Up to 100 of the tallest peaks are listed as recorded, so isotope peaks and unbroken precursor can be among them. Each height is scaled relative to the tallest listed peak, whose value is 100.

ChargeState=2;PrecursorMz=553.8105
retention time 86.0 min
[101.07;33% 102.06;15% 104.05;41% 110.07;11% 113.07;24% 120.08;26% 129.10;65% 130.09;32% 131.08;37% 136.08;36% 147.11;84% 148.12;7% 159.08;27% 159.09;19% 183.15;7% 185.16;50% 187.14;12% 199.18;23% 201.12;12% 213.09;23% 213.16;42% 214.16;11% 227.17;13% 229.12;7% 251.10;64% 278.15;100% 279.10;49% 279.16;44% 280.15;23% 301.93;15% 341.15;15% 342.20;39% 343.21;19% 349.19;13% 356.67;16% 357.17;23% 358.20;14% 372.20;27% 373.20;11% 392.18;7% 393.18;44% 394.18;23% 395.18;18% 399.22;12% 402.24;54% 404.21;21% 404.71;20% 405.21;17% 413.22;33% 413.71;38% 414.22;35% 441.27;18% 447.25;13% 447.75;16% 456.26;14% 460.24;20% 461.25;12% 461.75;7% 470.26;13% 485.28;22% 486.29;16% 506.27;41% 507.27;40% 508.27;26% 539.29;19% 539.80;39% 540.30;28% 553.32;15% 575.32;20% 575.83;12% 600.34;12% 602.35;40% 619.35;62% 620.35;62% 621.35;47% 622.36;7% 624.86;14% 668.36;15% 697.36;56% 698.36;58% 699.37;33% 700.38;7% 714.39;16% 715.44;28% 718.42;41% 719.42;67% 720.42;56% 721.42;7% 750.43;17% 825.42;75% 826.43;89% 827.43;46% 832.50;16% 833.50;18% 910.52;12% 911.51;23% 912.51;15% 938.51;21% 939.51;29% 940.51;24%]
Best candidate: DYLLSLPTGK
Estimated confidence: very strong, 99%
Chemical formula: C51H83N11O16; Matched intensity: 16%; Order not fixed by the main ion series: D1-Y2, S5-L6, P7-G9
Matched peaks: y1+ at 147.11, y1-H2O+ at 129.10, a2+ at 251.10, y4+ at 402.24, b2+ at 279.10, y6+ at 602.35, imm Y at 136.08, y1-NH3+ at 130.09, y7+ at 715.44, y1+ 13C at 148.12, b3+ at 392.18

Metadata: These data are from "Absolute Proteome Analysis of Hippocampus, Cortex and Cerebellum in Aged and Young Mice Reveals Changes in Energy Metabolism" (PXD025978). The analysed material came from Mus musculus. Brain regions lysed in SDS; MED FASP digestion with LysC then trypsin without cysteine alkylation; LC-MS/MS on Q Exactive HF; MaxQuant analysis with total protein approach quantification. Peptides were produced with trypsin as the protease. Measured on Q Exactive HF (HCD).